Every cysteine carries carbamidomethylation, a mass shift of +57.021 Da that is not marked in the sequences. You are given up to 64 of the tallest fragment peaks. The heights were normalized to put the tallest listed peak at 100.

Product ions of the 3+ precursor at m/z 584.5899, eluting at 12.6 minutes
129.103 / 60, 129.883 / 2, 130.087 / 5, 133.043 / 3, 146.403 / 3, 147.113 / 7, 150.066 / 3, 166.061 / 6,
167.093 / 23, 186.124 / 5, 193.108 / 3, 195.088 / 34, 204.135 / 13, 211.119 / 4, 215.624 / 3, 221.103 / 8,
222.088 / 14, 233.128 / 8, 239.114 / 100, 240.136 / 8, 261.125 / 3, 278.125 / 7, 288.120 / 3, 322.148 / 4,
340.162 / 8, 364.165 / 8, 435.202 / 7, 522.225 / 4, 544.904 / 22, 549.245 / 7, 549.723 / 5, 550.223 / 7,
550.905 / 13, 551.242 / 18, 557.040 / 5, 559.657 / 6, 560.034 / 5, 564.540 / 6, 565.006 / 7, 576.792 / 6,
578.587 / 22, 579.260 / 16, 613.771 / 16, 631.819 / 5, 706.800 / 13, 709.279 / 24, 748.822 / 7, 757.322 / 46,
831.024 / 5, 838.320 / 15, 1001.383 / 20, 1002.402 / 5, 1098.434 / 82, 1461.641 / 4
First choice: THTGEKPYECNACGK
ID confidence: 0.99
Alternatives: n/a
PTMs: only the fixed ones | Molecular formula: C71H110N22O26S2 | Calculated monoisotopic mass: 1750.7403 Da | Cleavages seen: 13 of 14 | Neutral mass: 1750.748 Da | Stretches of unproven order: G4-E5
Fragment annotation: b2 = 239.11; y9 = 1098.43; y1-H2O = 129.10; y13^2 = 757.32; y6 = 709.28; p-H2O^3 = 578.59; y8 = 1001.38; y14^3+i = 551.24; y10^2 = 613.77; y7 = 838.32; y12^2 = 706.80; y14^3 = 550.91; y2 = 204.14; y3 = 364.17; b3 = 340.16; internal PY-CO = 233.13; b2-H2O = 221.10; y1 = 147.11; y9^2+i = 550.22; y4 = 435.20; y5 = 549.25; y9^2 = 549.72; y1-NH3 = 130.09; y2-H2O = 186.12; a2 = 211.12; b3-H2O = 322.15; internal PY = 261.13; internal TGE = 288.12; immonium C(cam) = 133.04

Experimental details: The origin of the sample is Homo sapiens. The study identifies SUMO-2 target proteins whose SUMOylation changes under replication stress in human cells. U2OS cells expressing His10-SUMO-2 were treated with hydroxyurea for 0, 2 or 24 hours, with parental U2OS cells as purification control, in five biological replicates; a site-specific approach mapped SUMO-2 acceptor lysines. Sample details: strain: U2OS; treatment: hydroxyurea; time: 2 h; extract: His10-SUMO-2 conjugate purification (denaturing). Protein cleavage by trypsin. The data were collected using HCD fragmentation.